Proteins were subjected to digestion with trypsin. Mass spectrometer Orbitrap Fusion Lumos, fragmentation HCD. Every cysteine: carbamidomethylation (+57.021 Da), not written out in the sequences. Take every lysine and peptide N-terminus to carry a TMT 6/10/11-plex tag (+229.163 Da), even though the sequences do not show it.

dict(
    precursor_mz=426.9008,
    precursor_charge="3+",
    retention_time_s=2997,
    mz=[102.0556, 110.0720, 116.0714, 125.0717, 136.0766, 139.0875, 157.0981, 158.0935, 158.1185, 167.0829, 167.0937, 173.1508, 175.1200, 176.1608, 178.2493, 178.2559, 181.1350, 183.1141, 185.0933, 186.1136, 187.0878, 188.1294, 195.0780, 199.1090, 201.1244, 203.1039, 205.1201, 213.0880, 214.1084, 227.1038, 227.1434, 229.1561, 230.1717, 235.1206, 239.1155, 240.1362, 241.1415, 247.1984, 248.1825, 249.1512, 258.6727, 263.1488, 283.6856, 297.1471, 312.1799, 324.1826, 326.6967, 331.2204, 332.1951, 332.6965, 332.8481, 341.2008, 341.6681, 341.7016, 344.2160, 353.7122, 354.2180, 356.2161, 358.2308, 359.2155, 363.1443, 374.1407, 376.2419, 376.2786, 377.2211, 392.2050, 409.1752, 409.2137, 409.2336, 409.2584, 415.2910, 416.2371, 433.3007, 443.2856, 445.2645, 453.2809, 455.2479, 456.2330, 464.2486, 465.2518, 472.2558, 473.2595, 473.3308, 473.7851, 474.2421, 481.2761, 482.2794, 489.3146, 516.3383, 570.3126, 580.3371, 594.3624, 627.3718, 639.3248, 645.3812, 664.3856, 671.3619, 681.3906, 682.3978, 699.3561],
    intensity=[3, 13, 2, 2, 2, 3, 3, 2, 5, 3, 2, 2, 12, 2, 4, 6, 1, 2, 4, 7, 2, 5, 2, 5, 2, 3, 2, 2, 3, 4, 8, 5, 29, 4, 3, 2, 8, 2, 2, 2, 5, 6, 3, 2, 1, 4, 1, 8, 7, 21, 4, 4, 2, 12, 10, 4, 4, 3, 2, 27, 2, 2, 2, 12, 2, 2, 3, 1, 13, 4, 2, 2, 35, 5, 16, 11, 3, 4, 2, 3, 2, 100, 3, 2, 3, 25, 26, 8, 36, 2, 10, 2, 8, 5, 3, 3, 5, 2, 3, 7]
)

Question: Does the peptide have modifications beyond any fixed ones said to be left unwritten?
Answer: The answer is yes: oxidation on M5.

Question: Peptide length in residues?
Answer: Peptide length = 7 residues.

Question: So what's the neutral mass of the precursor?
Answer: The neutral mass is 1277.681 Da, from (m/z − 1.00728) × 3.

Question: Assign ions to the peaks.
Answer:
- y1 +K, 376.2786
- y2 +G, 433.3007
- y3 +M(ox), 580.3371
- b1 +E, 359.2155
- b2 +N, 473.2595
- b3 +P, 570.3126
- b4 +E, 699.3561
- y2-H2O, 415.2910
- y3-CH4SO, 516.3383
- y4-CH4SO, 645.3812
- b2-H2O, 455.2479
- b2-NH3, 456.2330
- a1, 331.2204
- a2, 445.2645
- a4, 671.3619
- int PEM(ox), 374.1407
- E immonium, 102.0556
- tag ion, 230.1717

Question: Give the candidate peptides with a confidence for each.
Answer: ENPEM(ox)GK
Confidence: very strong
Other candidates: nothing close

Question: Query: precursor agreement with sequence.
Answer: Error +8.9 ppm vs. calculated m/z 426.8970.